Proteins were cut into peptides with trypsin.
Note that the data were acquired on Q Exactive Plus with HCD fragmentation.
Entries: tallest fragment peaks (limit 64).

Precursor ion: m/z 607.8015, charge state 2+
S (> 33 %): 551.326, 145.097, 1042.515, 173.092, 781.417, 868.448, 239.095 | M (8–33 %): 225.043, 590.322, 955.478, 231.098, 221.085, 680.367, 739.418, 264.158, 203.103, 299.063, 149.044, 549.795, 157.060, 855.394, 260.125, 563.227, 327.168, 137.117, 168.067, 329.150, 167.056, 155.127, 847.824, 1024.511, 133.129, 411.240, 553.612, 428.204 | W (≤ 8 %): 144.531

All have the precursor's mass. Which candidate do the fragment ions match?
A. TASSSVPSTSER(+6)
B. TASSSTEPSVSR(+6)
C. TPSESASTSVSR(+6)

Choice B, TASSSTEPSVSR(+6). Matched b and y ions per candidate: 6 for A, 8 for B and 0 for C.

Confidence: 0.99
Annotated peaks:
145.097	a2
173.092	b2
203.103	int(TE-CO)
231.098	int(TE)
260.125	b3
329.150	b4-H2O
551.326	y5
680.367	y6
781.417	y7
868.448	y8
955.478	y9
1024.511	y10-H2O
1042.515	y10